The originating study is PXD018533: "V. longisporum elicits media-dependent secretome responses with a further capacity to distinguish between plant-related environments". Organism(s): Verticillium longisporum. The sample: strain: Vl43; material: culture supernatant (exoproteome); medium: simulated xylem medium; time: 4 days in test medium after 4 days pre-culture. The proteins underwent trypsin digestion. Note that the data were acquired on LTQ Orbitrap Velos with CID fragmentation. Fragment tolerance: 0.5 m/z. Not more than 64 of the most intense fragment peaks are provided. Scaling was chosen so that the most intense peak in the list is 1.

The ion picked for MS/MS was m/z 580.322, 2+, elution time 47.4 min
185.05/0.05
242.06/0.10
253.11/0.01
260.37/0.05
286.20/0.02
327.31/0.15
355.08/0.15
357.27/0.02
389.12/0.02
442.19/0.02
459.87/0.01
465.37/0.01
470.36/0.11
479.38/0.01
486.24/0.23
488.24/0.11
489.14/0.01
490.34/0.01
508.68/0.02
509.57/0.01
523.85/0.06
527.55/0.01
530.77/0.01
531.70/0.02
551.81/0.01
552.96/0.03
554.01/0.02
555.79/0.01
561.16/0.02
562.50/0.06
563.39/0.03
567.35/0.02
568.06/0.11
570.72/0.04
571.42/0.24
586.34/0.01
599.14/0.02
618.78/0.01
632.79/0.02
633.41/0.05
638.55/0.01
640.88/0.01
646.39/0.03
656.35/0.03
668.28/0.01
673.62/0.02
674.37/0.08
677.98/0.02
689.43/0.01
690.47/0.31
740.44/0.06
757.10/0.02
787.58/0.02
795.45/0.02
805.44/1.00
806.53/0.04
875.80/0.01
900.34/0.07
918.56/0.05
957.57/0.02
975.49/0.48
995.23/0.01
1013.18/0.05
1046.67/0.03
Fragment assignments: 185.05 [b2]; 242.06 [b3]; 260.37 [y2]; 327.31 [a4]; 355.08 [b4]; 442.19 [a5]; 470.36 [b5]; 486.24 [y4]; 488.24 [y9 2+]; 523.85 [y10 2+]; 571.42 [precursor-H2O 2+]; 633.41 [y5]; 646.39 [a7]; 656.35 [b7-H2O]; 674.37 [b7]; 690.47 [y6]; 805.44 [y7]; 806.53 [y7 iso1]; 918.56 [y8]; 957.57 [y9-H2O]; 975.49 [y9]; 1046.67 [y10]
Plausible peptides:
  LAGIDGFPELK (confidence 99%)
Molecular formula: C54H86N12O16
Monoisotopic mass: 1158.6285 Da
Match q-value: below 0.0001
Neutral mass: 1158.629 Da
Residues the ladder does not order: P8-E9, L10-K11